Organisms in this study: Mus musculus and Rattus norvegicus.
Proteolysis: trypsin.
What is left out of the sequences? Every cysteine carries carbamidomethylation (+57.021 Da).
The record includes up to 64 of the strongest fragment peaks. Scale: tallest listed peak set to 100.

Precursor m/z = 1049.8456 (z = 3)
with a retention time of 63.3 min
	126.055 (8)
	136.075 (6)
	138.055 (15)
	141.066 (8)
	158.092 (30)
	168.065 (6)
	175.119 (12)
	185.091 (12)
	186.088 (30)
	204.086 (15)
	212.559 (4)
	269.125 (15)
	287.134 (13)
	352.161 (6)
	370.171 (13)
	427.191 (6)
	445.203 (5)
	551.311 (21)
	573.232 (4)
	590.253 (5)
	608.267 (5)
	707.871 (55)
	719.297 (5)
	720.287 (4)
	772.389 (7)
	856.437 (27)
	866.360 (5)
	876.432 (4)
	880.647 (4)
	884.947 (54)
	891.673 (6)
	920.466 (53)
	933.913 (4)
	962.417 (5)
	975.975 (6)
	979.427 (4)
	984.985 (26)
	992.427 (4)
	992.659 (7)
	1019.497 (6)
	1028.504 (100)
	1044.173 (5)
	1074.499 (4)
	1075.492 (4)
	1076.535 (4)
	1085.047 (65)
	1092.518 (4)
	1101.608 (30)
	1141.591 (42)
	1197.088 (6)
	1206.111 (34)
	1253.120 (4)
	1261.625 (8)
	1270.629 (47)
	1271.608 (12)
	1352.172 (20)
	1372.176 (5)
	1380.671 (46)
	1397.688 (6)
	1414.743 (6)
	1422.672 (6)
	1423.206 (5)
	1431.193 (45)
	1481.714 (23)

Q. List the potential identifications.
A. {"NATTGYEELLSEAGPAEPTDSSGALQGGLRR": "99%"}

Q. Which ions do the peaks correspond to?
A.
  1028.504 y21^2
  1085.047 y22^2
  707.871 y14^2
  884.947 y18^2
  920.466 y19^2
  1270.629 y25^2
  1380.671 y27^2
  1431.193 y28^2
  1141.591 y23^2
  1206.111 y24^2
  1101.608 y11
  158.092 a2
  186.088 b2
  856.437 y17^2
  984.985 y20^2
  1481.714 y29^2
  551.311 y11^2
  1352.172 y26^2
  269.125 b3-H2O
  370.171 b4-H2O
  287.134 b3
  175.119 y1
  1261.625 y25-H2O^2
  772.389 y15^2
  1414.743 y14
  136.075 immonium Y
  1422.672 y28-NH3^2
  427.191 b5-H2O
  975.975 y20-H2O^2
  1019.497 y21-H2O^2
  1197.088 y24-H2O^2
  590.253 b6-H2O
  445.203 b5
  866.360 b8
  962.417 b9-NH3
  1044.173 precursor-NH3^3
  719.297 b7-H2O
  608.267 b6
  979.427 b9
  876.432 y18-NH3^2
  1075.492 b10-NH3
  1074.499 b10-H2O
  1092.518 b10
  1076.535 y22-NH3^2
  720.287 b7-NH3

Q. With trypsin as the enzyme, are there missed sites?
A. Missed cleavage count: 1; located after R30.